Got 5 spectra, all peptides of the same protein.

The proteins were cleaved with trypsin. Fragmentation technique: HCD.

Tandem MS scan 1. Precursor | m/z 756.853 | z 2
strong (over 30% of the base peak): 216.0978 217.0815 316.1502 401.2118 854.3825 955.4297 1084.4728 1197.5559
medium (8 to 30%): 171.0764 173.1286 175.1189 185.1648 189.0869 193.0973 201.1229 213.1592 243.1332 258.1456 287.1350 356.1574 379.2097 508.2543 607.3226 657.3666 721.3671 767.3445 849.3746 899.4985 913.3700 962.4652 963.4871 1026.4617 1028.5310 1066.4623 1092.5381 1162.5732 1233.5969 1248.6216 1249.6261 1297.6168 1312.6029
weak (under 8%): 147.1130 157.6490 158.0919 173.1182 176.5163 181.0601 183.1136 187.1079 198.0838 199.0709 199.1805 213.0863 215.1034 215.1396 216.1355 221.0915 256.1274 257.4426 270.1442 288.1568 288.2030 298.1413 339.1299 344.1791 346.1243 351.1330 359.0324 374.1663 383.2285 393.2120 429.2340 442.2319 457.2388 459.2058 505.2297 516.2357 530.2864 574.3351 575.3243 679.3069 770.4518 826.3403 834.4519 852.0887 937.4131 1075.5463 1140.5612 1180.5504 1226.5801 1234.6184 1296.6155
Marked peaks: y1 +R at 175.1189, y3 +GF at 379.2097, y4 +E at 508.2543, y5 +V at 607.3226, y6 +C(cam) at 767.3445, y7 +S at 854.3825, y8 +T at 955.4297, y9 +E at 1084.4728, y10 +L at 1197.5559, y11 +V at 1296.6155, b2 +TD at 217.0815, b3 +V at 316.1502, b4 +L at 429.2340, y1-17 at 158.0919, y8-18 at 937.4131, y9-18 at 1066.4623, b2-18 at 199.0709, b3-18 at 298.1413, a2 at 189.0869, a3 at 288.1568, VL-28 internal at 185.1648, DV-28 internal at 187.1079, VL internal at 213.1592, DV internal at 215.1034, LE-28 internal at 215.1396, LE internal at 243.1332, LET internal at 344.1791
Possible sequences:
- TDVLETSC(cam)VEGFR (very high, 99%)

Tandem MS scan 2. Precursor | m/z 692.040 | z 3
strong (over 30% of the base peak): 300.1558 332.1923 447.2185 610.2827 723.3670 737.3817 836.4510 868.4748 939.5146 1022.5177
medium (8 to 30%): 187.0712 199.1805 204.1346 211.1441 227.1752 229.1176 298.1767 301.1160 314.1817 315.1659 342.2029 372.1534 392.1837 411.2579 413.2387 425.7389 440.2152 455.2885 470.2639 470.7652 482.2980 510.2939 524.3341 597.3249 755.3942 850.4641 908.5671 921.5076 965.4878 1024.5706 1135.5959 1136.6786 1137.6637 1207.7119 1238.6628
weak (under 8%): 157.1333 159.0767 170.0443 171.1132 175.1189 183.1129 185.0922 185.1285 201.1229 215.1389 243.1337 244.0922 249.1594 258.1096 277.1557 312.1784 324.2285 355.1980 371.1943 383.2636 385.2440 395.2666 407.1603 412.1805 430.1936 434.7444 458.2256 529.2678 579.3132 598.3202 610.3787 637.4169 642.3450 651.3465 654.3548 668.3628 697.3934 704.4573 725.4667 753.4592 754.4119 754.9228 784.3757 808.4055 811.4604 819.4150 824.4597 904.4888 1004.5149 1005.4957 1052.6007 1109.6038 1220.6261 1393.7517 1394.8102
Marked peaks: y2 +GK at 204.1346, y3 +Q at 332.1923, y4 +D at 447.2185, y5 +Y at 610.2827, y6 +L at 723.3670, y7 +L at 836.4510, y8 +E at 965.4878, y9 +G at 1022.5177, y10 +I at 1135.5959, b2 +SP at 185.0922, b3 +L at 298.1767, b4 +I at 411.2579, b5 +A at 482.2980, b6 +D at 597.3249, b8 +GT at 755.3942, b9 +L at 868.4748, b10 +A at 939.5146, b11 +I at 1052.6007, b13 +GE at 1238.6628, y3-18 at 314.1817, y3-17 at 315.1659, y4-17 at 430.1936, y7-17 at 819.4150, y9-18 at 1004.5149, y9-17 at 1005.4957, b6-18 at 579.3132, b8-18 at 737.3817, b9-18 at 850.4641, b10-18 at 921.5076, a4 at 383.2636, IA-28 internal at 157.1333, GT internal at 159.0767, IG internal at 171.1132, IA internal at 185.1285, AD internal at 187.0712, LI-28 internal at 199.1805, PL internal at 211.1441, TL internal at 215.1389, LI internal at 227.1752, EL internal at 243.1337, DQ internal at 244.0922, LY-28 internal at 249.1594, LY internal at 277.1557, IAD internal at 300.1558, DQG internal at 301.1160, PLI internal at 324.2285, AIGE internal at 371.1943, LYD internal at 392.1837, PLIA internal at 395.2666, LIAD internal at 413.2387, PLIAD internal at 510.2939
Possible sequences:
- SPLIADGTLAIGELLYDQGK (very high, 99%)
Probably co-isolated: LDILINGEAIDALSLIVHR, 3+, precursor 692.40. Ions: y1 at 175.1189, b2 at 229.1176, y2 at 312.1784, b3 at 342.2029, b4 at 455.2885, y4 at 524.3341, y5 at 637.4169, y8 at 908.5671, y10 at 1136.6786, y11 at 1207.7119

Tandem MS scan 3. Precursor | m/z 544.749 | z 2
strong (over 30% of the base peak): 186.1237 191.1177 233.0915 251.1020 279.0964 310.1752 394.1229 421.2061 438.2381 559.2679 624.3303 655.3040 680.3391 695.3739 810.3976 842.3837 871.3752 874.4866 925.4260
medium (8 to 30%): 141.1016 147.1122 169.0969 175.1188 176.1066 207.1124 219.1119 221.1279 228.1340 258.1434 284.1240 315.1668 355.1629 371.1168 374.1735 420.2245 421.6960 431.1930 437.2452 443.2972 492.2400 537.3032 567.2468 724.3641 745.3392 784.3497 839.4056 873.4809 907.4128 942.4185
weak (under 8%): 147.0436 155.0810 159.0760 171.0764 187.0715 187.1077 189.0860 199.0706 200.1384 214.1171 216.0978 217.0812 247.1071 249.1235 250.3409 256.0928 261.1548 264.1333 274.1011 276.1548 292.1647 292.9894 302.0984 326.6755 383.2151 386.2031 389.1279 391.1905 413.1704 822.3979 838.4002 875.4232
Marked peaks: y1 +K at 147.1122, y2 +Y at 310.1752, y3 +Q at 438.2381, y4 +V at 537.3032, y5 +S at 624.3303, y6 +A at 695.3739, y7 +D at 810.3976, y8 +D at 925.4260, b2 +YD at 279.0964, b3 +D at 394.1229, y2-18 at 292.1647, y3-18 at 420.2245, y3-17 at 421.2061, y8-18 at 907.4128, a2 at 251.1020, DAS-18 internal at 256.0928, ASV internal at 258.1434, DAS internal at 274.1011, DDA internal at 302.0984, SVQ internal at 315.1668, ASVQ internal at 386.2031, DDAS internal at 389.1279
Possible sequences:
- YDDASVQYK (very high, 99%)
Probably co-isolated: HKGDELIPGEPADEK, 3+, precursor 545.61. Ions: y2 at 276.1548, y5 at 559.2679, b5 at 567.2468, b6 at 680.3391, y7 at 745.3392, y8 at 842.3837

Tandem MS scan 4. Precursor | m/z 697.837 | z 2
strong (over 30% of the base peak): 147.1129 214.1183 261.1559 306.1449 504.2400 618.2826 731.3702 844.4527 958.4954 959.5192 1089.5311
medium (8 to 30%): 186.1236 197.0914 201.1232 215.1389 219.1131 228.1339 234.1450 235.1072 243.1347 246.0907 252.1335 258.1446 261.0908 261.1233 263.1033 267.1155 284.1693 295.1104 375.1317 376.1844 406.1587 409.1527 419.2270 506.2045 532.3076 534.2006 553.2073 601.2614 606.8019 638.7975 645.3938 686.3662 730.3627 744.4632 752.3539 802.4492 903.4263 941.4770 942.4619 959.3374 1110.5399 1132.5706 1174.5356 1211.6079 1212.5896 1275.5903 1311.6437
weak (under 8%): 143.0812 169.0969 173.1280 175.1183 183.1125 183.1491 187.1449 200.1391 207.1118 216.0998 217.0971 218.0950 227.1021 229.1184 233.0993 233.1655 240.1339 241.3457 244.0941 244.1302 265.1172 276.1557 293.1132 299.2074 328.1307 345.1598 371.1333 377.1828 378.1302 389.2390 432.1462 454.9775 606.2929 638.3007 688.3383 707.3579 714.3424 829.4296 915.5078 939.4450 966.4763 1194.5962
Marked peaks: y1 +K at 147.1129, y2 +N at 261.1559, y3 +D at 376.1844, y5 +GA at 504.2400, y6 +N at 618.2826, y7 +L at 731.3702, y8 +I at 844.4527, y9 +N at 958.4954, y10 +M at 1089.5311, b2 +AA at 143.0812, b3 +Y at 306.1449, y2-17 at 244.1302, y6-17 at 601.2614, y7-17 at 714.3424, y9-17 at 941.4770, b5-17 at 534.2006, GAD internal at 244.0941, YMN internal at 409.1527
Possible sequences:
- AAYMNILNGADNK (high, 90%)

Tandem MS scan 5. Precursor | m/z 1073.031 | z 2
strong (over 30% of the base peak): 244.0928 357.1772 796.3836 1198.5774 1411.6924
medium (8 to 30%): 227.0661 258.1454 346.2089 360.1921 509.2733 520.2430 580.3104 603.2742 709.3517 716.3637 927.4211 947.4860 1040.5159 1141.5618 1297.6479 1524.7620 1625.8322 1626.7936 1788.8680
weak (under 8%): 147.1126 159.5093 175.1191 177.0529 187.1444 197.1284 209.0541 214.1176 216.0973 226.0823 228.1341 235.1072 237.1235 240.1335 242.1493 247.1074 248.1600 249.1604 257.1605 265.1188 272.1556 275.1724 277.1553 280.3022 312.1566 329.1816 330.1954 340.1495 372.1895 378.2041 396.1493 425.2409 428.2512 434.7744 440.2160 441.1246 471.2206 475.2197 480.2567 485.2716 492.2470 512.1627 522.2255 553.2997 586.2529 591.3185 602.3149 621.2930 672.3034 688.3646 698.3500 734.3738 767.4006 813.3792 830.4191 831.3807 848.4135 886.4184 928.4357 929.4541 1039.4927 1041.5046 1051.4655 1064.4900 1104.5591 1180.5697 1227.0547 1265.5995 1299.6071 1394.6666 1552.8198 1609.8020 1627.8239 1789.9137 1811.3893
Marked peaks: y1 +K at 147.1126, y2 +Q at 275.1724, y3 +A at 346.2089, y4 +Y at 509.2733, y5 +A at 580.3104, y6 +E at 709.3517, y7 +S at 796.3836, y8 +M at 927.4211, y9 +L at 1040.5159, y10 +T at 1141.5618, y11 +G at 1198.5774, y12 +V at 1297.6479, y13 +N at 1411.6924, y14 +L at 1524.7620, y15 +T at 1625.8322, y16 +Y at 1788.8680, b2 +DQ at 244.0928, b3 +L at 357.1772, b4 +Y at 520.2430, b5 +T at 621.2930, b6 +L at 734.3738, b7 +N at 848.4135, b8 +V at 947.4860, y2-18 at 257.1605, y2-17 at 258.1454, y4-17 at 492.2470, y11-18 at 1180.5697, y13-17 at 1394.6666, b2-18 at 226.0823, b2-17 at 227.0661, b3-17 at 340.1495, b5-18 at 603.2742, b6-18 at 716.3637, b7-17 at 831.3807, a2 at 216.0973, a3 at 329.1816, NV internal at 214.1176, LN internal at 228.1341, AY internal at 235.1072, YT-28 internal at 237.1235, QL internal at 242.1493, YT-18 internal at 247.1074, LY-28 internal at 249.1604, YT internal at 265.1188, LY internal at 277.1553, LYT-18 internal at 360.1921, NVGT internal at 372.1895, LYT internal at 378.2041, TLNV internal at 428.2512
Possible sequences:
- DQLYTLNVGTLMSEAYAQK (very high, 99%)

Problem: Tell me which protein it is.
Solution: Adventurous gliding motility protein U (agmU, Q6MMZ1, Bdellovibrio bacteriovorus).

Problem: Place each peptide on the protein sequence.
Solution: SPLIADGTLAIGELLYDQGK (177-196), TDVLETSCVEGFR (376-388), YDDASVQYK (449-457), AAYMNILNGADNK (727-739), DQLYTLNVGTLMSEAYAQK (1136-1154).

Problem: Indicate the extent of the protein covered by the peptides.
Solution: They account for 74 of the protein's 1237 residues (6%).